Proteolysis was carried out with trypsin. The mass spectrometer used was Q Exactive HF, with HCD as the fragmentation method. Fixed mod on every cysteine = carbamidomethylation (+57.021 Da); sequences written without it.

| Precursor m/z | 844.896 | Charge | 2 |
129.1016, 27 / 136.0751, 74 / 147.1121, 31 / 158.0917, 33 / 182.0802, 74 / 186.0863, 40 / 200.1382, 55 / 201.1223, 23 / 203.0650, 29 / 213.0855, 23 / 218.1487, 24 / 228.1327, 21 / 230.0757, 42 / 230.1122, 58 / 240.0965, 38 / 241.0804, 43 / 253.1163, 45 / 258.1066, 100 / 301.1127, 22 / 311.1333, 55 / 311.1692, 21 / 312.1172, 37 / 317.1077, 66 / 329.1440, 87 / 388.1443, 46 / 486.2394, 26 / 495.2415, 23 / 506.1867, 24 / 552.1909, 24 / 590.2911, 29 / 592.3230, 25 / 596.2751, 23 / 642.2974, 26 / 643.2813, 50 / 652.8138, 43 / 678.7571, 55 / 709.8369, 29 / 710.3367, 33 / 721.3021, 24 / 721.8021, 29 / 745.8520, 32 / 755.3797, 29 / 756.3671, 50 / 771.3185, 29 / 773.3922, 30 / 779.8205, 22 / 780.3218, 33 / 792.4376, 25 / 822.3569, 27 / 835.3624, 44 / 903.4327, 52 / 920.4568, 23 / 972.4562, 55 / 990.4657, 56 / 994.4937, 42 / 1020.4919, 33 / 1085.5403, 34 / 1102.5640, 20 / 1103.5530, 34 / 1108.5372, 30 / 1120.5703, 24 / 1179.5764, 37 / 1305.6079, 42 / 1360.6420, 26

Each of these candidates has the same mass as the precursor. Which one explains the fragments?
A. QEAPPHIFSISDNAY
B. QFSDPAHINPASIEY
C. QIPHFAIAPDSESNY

QEAPPHIFSISDNAY, listed as A. Matched b and y ions by option: 8 for A, 1 for B and 1 for C.

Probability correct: 99%
Assigned peaks: 136.0751 is imm. Y; 158.0917 is int(NA-CO); 182.0802 is y1; 186.0863 is int(NA); 201.1223 is int(SI); 203.0650 is int(SD); 230.0757 is int(DN); 230.1122 is a2; 240.0965 is b2-H2O; 241.0804 is b2-NH3; 253.1163 is y2; 258.1066 is b2; 301.1127 is int(DNA); 311.1333 is b3-H2O; 312.1172 is b3-NH3; 317.1077 is int(SDN); 329.1440 is b3; 388.1443 is int(SDNA); 495.2415 is b9-H2O 2+; 552.1909 is y5-NH3; 592.3230 is int(PPHIF); 642.2974 is b6-H2O; 643.2813 is b6-NH3; 652.8138 is b12-H2O 2+; 709.8369 is b13-H2O 2+; 710.3367 is b13-H2O 2+ isotope; 745.8520 is b14-NH3 2+; 755.3797 is b7-H2O; 756.3671 is b7-NH3; 773.3922 is b7; 903.4327 is b8-NH3; 920.4568 is b8; 990.4657 is b9-NH3; 1102.5640 is b10-H2O; 1103.5530 is b10-NH3; 1120.5703 is b10; 1305.6079 is b12-NH3; 1360.6420 is y12